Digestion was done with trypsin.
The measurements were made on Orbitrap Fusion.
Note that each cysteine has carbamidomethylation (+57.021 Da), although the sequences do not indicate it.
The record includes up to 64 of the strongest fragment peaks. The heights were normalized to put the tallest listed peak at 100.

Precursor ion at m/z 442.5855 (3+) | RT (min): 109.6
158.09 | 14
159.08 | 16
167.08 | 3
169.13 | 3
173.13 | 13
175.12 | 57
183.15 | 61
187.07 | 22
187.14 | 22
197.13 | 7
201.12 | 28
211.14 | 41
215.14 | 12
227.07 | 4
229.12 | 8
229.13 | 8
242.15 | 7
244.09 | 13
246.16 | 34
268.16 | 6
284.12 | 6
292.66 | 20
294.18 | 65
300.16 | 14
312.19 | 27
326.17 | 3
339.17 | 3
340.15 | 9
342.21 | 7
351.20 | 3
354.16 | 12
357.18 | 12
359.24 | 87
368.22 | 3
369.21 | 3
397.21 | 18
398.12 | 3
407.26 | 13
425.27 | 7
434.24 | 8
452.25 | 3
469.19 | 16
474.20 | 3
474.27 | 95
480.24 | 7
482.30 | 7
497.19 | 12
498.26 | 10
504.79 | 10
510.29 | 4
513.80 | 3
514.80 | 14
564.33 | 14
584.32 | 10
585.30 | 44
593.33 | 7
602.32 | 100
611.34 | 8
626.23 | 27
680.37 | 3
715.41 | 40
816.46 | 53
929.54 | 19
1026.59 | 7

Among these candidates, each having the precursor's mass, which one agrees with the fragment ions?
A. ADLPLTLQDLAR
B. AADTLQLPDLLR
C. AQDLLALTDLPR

(A)
For the b and y ions, the match counts are 15 for A, 1 for B and 1 for C.

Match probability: 99%
Annotated peaks: y1 = 175.12 | y2 = 246.16 | y3 = 359.24 | y4 = 474.27 | y5 = 602.32 | y6 = 715.41 | y7 = 816.46 | y8 = 929.54 | y9 = 1026.59 | y9 2+ = 513.80 | b2 = 187.07 | b3 = 300.16 | b4 = 397.21 | b5 = 510.29 | b6 = 611.34 | y1-NH3 = 158.09 | y2-NH3 = 229.13 | y3-NH3 = 342.21 | y5-H2O = 584.32 | y5-NH3 = 585.30 | y5-H2O 2+ = 292.66 | y9-H2O 2+ = 504.79 | b6-H2O = 593.33 | a2 = 159.08 | a4 = 369.21 | a5 = 482.30 | int. LP-CO = 183.15 | int. LT-CO = 187.14 | int. LT-H2O = 197.13 | int. DL-CO = 201.12 | int. LP = 211.14 | int. LT = 215.14 | int. DL = 229.12 | int. LQ = 242.15 | int. QD = 244.09 | int. PLT-H2O = 294.18 | int. PLT = 312.19 | int. DLP = 326.17 | int. LQD = 357.18 | int. LPLT = 425.27